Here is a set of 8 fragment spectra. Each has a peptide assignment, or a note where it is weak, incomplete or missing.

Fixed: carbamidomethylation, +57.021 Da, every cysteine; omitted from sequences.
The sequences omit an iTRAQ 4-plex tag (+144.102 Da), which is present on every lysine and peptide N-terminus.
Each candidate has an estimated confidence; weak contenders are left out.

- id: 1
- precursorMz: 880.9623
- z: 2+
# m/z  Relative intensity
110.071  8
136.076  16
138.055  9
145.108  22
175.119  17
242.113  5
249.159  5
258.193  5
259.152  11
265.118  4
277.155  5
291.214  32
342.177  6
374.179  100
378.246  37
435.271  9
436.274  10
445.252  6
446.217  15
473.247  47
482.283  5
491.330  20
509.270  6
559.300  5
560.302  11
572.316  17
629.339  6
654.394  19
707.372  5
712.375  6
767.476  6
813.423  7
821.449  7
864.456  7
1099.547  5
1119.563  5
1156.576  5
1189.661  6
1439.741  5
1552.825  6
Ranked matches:
1) LM[Oxidation]SINYLGSVYPSR as its M+1 isotope (prob. 55%)
2) NEETQTFIYSLK (prob. 20%)
Observed mass: 1759.910 Da (M+1 peak)
Peak labels under the best match: 175.119 = y1 | 258.193 = b1 | 342.177 = y3-NH3 | 864.456 = b6-H2O | 136.076 = imm Y | 145.108 = intact tag

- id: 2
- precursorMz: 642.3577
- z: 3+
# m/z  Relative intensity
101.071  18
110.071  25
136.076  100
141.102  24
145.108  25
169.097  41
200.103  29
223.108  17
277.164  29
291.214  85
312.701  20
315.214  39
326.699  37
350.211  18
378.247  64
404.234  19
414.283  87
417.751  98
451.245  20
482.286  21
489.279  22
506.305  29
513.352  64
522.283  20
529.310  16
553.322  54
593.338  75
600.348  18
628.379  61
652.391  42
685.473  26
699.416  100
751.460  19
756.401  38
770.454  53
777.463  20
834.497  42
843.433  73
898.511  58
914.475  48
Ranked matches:
1) AVVVN[Deamidated]AAQLASYSQSK (prob. 99%)
PTMs: deamidation on N5
Calculated monoisotopic mass: 1924.0509 Da
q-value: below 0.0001
Species: Mus musculus
Observed mass: 1924.051 Da
Peak labels: 291.214 = y1 | 378.247 = y2 | 506.305 = y3 | 593.338 = y4 | 756.401 = y5 | 843.433 = y6 | 914.475 = y7 | 315.214 = b2 | 414.283 = b3 | 513.352 = b4 | 628.379 = b5 | 699.416 = b6 | 770.454 = b7 | 898.511 = b8 | 489.279 = y3-NH3 | 200.103 = internal-AQ | 101.071 = imm Q | 136.076 = imm Y | 145.108 = intact tag

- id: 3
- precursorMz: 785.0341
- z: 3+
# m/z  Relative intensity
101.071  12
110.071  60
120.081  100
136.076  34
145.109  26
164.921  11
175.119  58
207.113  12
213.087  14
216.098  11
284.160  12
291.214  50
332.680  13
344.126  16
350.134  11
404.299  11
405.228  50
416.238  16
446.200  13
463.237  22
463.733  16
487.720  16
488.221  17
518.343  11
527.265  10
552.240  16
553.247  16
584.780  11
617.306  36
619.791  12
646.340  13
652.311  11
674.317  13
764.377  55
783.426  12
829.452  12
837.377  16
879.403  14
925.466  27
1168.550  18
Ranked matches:
1) RDFTFNQDSFADFPDMVR as its M+1 isotope (prob. 99%)
PTMs: only the fixed ones
Calculated monoisotopic mass: 2351.0763 Da
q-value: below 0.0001
Species: Mus musculus
Observed mass: 2352.080 Da (M+1 peak)
Peak labels: 175.119 = y1 | 405.228 = y3 | 617.306 = y5 | 764.377 = y6 | 879.403 = y7 | 416.238 = b2 | 332.680 = b4++ | 925.466 = b6 | 463.237 = b6++ | 527.265 = b7++ | 1168.550 = b8 | 584.780 = b8++ | 646.340 = b4-H2O | 213.087 = internal-PD | 344.126 = internal-PDM | 350.134 = internal-DSF | 101.071 = imm Q | 120.081 = imm F | 145.109 = intact tag

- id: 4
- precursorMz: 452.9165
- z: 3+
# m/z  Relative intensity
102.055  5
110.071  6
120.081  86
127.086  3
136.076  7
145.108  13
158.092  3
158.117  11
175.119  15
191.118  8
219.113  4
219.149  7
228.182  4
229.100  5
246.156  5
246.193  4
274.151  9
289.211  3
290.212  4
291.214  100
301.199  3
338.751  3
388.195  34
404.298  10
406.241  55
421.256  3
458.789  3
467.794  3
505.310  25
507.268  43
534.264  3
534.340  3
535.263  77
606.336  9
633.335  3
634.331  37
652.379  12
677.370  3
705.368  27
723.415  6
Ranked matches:
1) ENFVAFVDK (prob. 99%)
PTMs: only the fixed ones
Calculated monoisotopic mass: 1355.7329 Da
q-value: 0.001
Species: Bos taurus
Observed mass: 1355.728 Da
Peak labels: 291.214 = y1 | 406.241 = y2 | 505.310 = y3 | 652.379 = y4 | 723.415 = y5 | 274.151 = b1 | 388.195 = b2 | 535.263 = b3 | 634.331 = b4 | 705.368 = b5 | 246.156 = a1 | 507.268 = a3 | 606.336 = a4 | 677.370 = a5 | 191.118 = internal-AF-CO | 219.113 = internal-AF | 102.055 = imm E | 120.081 = imm F | 145.108 = intact tag

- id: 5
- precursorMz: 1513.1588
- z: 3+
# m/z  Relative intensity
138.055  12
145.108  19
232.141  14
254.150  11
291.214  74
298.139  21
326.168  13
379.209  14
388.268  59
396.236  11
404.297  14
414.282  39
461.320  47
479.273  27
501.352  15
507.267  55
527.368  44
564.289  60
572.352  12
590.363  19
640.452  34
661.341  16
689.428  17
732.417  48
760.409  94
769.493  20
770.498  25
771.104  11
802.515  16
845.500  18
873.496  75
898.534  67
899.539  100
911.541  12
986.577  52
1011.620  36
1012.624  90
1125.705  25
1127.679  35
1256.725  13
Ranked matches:
1) SFQGPVLIGSAQGGVNIEDVAAENPEAIVKEPIDIVEGIK as its M+2 isotope (prob. 80%)
2) SFQGPVLIGSAQGGVN[Deamidated]IEDVAAENPEAIVKEPIDIVEGIK as its M+1 isotope (prob. 5%)
Species: Mus musculus
Observed mass: 4536.455 Da (M+2 peak)
Peak labels under the best match: 291.214 = y1 | 404.297 = y2 | 461.320 = y3 | 590.363 = y4 | 689.428 = y5 | 802.515 = y6 | 1127.679 = y9 | 1256.725 = y10 | 232.141 = b1 | 379.209 = b2 | 507.267 = b3 | 564.289 = b4 | 661.341 = b5 | 760.409 = b6 | 873.496 = b7 | 986.577 = b8 | 572.352 = y4-H2O | 479.273 = a3 | 732.417 = a6 | 845.500 = a7 | 254.150 = internal-GPV | 298.139 = internal-PEA | 326.168 = internal-PID | 145.108 = intact tag

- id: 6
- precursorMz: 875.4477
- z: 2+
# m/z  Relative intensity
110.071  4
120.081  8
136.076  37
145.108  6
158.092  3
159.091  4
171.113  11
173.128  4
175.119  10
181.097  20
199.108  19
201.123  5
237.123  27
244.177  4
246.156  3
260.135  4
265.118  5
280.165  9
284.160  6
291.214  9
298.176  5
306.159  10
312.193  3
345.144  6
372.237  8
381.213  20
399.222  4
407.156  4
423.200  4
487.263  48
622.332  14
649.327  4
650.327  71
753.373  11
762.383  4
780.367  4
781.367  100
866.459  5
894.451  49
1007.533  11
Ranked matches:
1) VQDYMILPTVTYY (prob. 99%)
PTMs: only the fixed ones
Calculated monoisotopic mass: 1748.8817 Da
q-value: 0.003
Species: Mus musculus
Observed mass: 1748.881 Da
Peak labels: 345.144 = y2 | 244.177 = b1 | 372.237 = b2 | 487.263 = b3 | 650.327 = b4 | 781.367 = b5 | 894.451 = b6 | 1007.533 = b7 | 622.332 = a4 | 753.373 = a5 | 866.459 = a6 | 171.113 = internal-PT-CO | 173.128 = internal-TV-CO | 181.097 = internal-PT-H2O | 199.108 = internal-PT | 201.123 = internal-TV | 237.123 = internal-TY-CO | 265.118 = internal-TY | 280.165 = internal-PTV-H2O | 298.176 = internal-PTV | 312.193 = internal-LPT | 399.222 = internal-PTVT | 407.156 = internal-QDY | 136.076 = imm Y | 145.108 = intact tag

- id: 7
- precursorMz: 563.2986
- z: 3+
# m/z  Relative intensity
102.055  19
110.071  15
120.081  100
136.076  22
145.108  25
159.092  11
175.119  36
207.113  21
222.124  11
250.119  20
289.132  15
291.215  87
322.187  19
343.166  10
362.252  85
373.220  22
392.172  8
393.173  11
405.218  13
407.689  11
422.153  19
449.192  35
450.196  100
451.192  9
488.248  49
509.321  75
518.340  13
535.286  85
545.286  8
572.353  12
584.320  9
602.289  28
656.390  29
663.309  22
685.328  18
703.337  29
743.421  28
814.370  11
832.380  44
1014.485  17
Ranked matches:
1) LDN[Deamidated]NTELSFFAK (prob. 98%)
PTMs: deamidation on N3
Calculated monoisotopic mass: 1686.8708 Da
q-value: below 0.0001
Species: Mus musculus
Observed mass: 1686.874 Da
Peak labels: 291.215 = y1 | 362.252 = y2 | 509.321 = y3 | 656.390 = y4 | 743.421 = y5 | 373.220 = b2 | 488.248 = b3 | 602.289 = b4 | 703.337 = b5 | 832.380 = b6 | 535.286 = y8-NH3++ | 685.328 = b5-H2O | 814.370 = b6-H2O | 1014.485 = b8-H2O | 102.055 = imm E | 120.081 = imm F | 145.108 = intact tag

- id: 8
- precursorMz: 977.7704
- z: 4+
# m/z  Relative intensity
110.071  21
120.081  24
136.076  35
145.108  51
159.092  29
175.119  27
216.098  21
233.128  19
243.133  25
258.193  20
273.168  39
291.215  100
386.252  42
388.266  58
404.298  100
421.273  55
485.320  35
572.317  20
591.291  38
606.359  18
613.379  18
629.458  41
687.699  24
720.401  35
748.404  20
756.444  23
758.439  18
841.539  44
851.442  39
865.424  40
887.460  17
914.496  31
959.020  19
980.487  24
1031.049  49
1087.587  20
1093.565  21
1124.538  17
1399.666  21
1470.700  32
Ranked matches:
1) IVKPN[Deamidated]GEKPDEFESGISQALLELEMNSDLK (prob. 90%)
PTMs: deamidation on N5
Calculated monoisotopic mass: 3907.0624 Da
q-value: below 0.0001
Species: Mus musculus
Observed mass: 3907.052 Da
Peak labels: 291.215 = y1 | 404.298 = y2 | 606.359 = y4 | 720.401 = y5 | 851.442 = y6 | 980.487 = y7 | 1093.565 = y8 | 258.193 = b1 | 629.458 = b3 | 841.539 = b5 | 421.273 = b5++ | 756.444 = b10++ | 959.020 = b13++ | 1031.049 = b15++ | 687.699 = b15+++ | 1087.587 = b16++ | 216.098 = internal-SQ | 243.133 = internal-LE | 120.081 = imm F | 145.108 = intact tag

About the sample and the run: Sample organism: Mus musculus. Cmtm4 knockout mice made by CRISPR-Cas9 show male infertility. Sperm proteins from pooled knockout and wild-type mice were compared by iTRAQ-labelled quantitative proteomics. Conditions of this sample: material: sperm; itraq mix: Cmtm4 knockout and wild type. Digestion was done with trypsin. MS/MS acquired on Q Exactive.